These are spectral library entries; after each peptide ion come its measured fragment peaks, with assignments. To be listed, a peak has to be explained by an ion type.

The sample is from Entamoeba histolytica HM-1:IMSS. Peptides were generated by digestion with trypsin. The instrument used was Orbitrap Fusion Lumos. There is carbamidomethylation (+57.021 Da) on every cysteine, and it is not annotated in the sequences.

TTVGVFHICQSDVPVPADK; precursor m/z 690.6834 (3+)
157.097	16	internal-VG
169.097	2	internal-PA
169.133	6	internal-VP-CO
173.128	11	internal-TV-CO
175.108	37	a2+
185.092	25	b2-H2O+
197.129	5	internal-VP
201.123	4	internal-TV
203.103	30	b2+
244.129	4	y2-H2O+
251.150	2	internal-HI
262.140	14	y2+
284.124	13	internal-PAD
284.160	12	b3-H2O+
285.135	5	internal-FH
302.135	4	internal-SDV
313.679	4	y6++
333.177	4	y3+
359.192	2	b4+
398.220	2	internal-FHI
412.219	5	y4-H2O+
430.230	100	y4+
441.225	6	internal-GVFH
480.245	2	internal-PVPAD
529.298	4	y5+
626.350	35	y6+
725.419	8	y7+
733.358	5	y13++
733.859	5	y13++ isotope
806.892	4	y14++
840.452	2	y8+
884.937	10	y16++
927.478	5	y9+
934.470	10	y17++
1038.506	2	y10-NH3+
1215.568	10	y11+
1328.648	7	y12+
1345.620	5	b12+
1465.707	3	y13+
Probability: 99%

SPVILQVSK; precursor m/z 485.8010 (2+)
129.102	25	y1-H2O+
130.086	9	y1-NH3+
147.113	18	y1+
157.097	81	a2+
169.133	38	internal-PV-CO
185.092	56	b2+
185.165	12	internal-VI-CO
197.128	25	internal-PV
199.181	3	internal-IL-CO
200.140	3	internal-QV-CO
213.160	8	internal-VI
216.134	4	y2-H2O+
227.175	5	internal-IL
228.134	4	internal-QV
234.145	25	y2+
242.150	18	internal-LQ
266.150	7	b3-H2O+
284.160	41	b3+
310.212	7	internal-PVI
315.166	3	internal-QVS
326.244	4	internal-VIL
333.213	26	y3+
341.217	7	internal-LQV
355.234	21	internal-ILQ
369.249	4	a4+
397.245	8	b4+
428.250	2	internal-LQVS
442.284	36	y8++
443.259	6	y4-H2O+
444.245	9	y4-NH3+
454.303	14	internal-VILQ
461.272	17	y4+
510.330	4	b5+
551.355	4	internal-PVILQ
574.355	63	y5+
638.390	2	b6+
669.432	3	y6-H2O+
687.439	100	y6+
769.485	2	y7-NH3+
786.507	64	y7+
883.557	4	y8+
Probability: 99%